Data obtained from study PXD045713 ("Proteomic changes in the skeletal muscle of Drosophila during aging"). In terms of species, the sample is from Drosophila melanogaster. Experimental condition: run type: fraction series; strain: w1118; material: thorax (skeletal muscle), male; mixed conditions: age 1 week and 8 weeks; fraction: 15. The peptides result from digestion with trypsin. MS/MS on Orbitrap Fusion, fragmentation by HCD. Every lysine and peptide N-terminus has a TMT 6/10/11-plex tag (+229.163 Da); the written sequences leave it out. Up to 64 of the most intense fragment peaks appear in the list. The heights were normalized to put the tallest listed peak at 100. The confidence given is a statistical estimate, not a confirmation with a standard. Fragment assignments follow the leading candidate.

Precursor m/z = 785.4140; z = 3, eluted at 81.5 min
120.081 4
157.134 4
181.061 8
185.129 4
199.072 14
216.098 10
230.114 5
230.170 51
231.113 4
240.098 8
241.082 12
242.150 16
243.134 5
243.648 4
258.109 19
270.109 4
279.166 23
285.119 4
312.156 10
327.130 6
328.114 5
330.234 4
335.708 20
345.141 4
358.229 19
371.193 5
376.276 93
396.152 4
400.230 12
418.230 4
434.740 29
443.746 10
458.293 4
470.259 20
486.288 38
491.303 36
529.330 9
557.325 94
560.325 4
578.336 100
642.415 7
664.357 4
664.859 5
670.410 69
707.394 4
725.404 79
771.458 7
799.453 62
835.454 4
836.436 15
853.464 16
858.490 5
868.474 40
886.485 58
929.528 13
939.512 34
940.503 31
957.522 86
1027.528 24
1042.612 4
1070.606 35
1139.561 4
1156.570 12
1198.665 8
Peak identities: 578.336 = y3; 557.325 = b3; 376.276 = y1; 957.522 = b7; 725.404 = y4; 670.410 = b4; 799.453 = b5; 886.485 = b6; 230.170 = intact tag; 868.474 = b6-H2O; 486.288 = b2; 491.303 = y2; 1070.606 = b8; 939.512 = b7-H2O; 940.503 = y6; 1027.528 = y7; 258.109 = int. QE; 358.229 = b1; 242.150 = int. LQ; 853.464 = y5; 836.436 = y5-NH3; 929.528 = a7; 1156.570 = y8; 216.098 = int. SQ; 529.330 = a3; 240.098 = int. QE-H2O; 1198.665 = b9; 771.458 = a5; 642.415 = a4; 327.130 = int. QES-H2O; 858.490 = a6; 230.114 = int. QE-CO; 243.134 = int. LE; 371.193 = int. LQE; 1042.612 = a8; 560.325 = y3-H2O; 418.230 = y5-H2O++; 345.141 = int. QES; 835.454 = y5-H2O; 330.234 = a1; 707.394 = y4-H2O; 120.081 = Imm-F; 185.129 = int. AL; 157.134 = int. AL-CO; 458.293 = a2
Best hit: QQALESALQESSQFSDK, secure
Mods: only the fixed ones
Mass error: +1.5 ppm
Backbone bonds with an ion: 16 of 16
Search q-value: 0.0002
From protein: Short stop, isoform H (shot, A1Z9J3)
Neutral mass: 2353.220 Da
Residues whose order the peaks leave open: none